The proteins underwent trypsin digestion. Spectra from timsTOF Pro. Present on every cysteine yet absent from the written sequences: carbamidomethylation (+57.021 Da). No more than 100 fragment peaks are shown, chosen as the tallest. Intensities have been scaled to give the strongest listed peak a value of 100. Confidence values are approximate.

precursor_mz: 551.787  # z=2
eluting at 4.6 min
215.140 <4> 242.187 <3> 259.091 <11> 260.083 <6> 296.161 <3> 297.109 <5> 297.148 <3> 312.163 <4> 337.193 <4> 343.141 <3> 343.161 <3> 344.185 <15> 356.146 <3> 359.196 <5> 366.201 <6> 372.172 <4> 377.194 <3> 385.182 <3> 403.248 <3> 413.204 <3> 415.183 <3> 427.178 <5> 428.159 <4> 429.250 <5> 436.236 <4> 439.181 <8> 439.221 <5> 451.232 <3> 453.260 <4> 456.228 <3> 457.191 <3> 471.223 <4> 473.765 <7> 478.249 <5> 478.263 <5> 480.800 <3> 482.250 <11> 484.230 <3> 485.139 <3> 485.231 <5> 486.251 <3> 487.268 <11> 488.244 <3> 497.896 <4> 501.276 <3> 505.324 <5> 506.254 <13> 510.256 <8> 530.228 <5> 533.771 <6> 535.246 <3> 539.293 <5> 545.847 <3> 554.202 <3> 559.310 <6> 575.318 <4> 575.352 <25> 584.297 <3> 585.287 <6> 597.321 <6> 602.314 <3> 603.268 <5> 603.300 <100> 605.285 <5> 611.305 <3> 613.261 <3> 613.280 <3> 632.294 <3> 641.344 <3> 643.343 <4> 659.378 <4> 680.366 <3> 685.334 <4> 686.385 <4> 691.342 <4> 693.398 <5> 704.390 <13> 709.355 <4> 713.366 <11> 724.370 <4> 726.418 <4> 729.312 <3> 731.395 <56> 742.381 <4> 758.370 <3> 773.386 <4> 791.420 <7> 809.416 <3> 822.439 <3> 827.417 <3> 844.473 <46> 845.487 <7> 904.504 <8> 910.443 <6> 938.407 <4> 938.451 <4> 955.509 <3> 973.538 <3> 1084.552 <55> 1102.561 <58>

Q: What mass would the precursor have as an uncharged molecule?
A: 1101.559 Da, obtained as 2 × (m/z − 1.00728).

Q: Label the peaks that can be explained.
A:
* 603.300 = y5
* 1102.561 = precursor
* 731.395 = y6
* 844.473 = y7
* 344.185 = a3
* 506.254 = y4
* 487.268 = y8^2
* 259.091 = b2
* 585.287 = y5-H2O
* 597.321 = b5
* 366.201 = y6^2
* 359.196 = y3-H2O
* 478.263 = y8-H2O^2
* 938.451 = b8-H2O
* 372.172 = b3
* 457.191 = internal PEET
* 955.509 = y8-H2O
* 488.244 = y4-H2O
* 973.538 = y8
* 356.146 = internal PEE

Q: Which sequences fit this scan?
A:
  EEIKPEETK (0.98)